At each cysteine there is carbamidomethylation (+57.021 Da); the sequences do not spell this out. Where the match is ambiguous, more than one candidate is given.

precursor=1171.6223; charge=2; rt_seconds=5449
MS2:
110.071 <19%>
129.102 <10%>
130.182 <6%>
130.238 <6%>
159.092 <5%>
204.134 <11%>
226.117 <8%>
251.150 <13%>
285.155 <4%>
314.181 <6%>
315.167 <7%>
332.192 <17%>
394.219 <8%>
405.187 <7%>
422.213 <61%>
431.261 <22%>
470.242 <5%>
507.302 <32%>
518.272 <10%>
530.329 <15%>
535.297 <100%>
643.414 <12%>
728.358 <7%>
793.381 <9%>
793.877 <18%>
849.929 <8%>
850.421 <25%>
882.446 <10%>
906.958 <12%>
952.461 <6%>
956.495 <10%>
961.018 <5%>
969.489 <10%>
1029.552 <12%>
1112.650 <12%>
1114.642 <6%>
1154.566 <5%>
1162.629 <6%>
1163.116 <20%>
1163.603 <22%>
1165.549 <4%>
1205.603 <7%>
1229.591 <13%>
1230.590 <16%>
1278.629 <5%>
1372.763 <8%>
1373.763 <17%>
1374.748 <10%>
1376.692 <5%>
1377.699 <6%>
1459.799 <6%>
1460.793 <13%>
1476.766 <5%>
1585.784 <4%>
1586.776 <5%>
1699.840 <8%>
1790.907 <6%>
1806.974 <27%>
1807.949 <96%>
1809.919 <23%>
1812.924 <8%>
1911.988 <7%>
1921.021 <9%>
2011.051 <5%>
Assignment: no peptide assigned
Observed mass: 2341.230 Da

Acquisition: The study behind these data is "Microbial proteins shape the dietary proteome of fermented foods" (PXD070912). Sample details: material: tempeh; extract: SDS lysate, S-Trap tryptic peptides. Digested with trypsin. The measurements used Orbitrap Exploris 480 as the mass spectrometer and HCD for fragmentation.